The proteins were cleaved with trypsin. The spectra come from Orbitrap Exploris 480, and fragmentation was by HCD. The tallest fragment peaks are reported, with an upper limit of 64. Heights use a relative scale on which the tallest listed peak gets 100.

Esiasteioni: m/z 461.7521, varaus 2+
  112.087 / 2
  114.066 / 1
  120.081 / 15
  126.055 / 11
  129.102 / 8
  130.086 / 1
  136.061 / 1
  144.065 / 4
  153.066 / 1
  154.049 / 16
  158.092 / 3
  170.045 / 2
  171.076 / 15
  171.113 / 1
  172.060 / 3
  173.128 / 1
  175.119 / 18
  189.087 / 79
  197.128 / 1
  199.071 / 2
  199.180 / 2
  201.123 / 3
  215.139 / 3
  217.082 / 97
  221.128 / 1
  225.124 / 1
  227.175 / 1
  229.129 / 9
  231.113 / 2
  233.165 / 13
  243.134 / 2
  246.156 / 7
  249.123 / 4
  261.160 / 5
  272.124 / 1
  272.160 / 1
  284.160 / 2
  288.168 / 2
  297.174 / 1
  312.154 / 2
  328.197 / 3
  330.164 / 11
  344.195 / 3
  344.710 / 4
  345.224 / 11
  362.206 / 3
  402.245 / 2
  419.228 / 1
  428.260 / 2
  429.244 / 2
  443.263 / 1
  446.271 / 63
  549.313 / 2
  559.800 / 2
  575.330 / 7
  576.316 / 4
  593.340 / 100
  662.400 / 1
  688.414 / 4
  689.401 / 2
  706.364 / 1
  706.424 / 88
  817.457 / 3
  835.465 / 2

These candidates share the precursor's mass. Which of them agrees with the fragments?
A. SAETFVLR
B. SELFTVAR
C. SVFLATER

Choose B, SELFTVAR. b and y ion matches: 2 for A, 10 for B and 2 for C.

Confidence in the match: confident, 99%
Fragment ions: imm. R-NH3 (112.087); imm. F (120.081); y1-NH3 (158.092); int VA (171.113); int TV-CO (173.128); y1 (175.119); a2 (189.087); b2-H2O (199.071); int TV (201.123); int EL-CO (215.139); b2 (217.082); int FT-CO (221.128); int EL-H2O (225.124); y2-NH3 (229.129); int FT-H2O (231.113); int LF-CO (233.165); int EL (243.134); y2 (246.156); int FT (249.123); int LF (261.160); int TVA (272.160); y5-H2O++ (288.168); y5++ (297.174); b3-H2O (312.154); y3-NH3 (328.197); b3 (330.164); int LFT-H2O (344.195); y6-H2O++ (344.710); y3 (345.224); int LFT (362.206); int FTVA (419.228); y4-H2O (428.260); y4-NH3 (429.244); y4 (446.271); y5-H2O (575.330); y5-NH3 (576.316); y5 (593.340); y6-H2O (688.414); y6-NH3 (689.401); y6 (706.424); y7-H2O (817.457); y7 (835.465)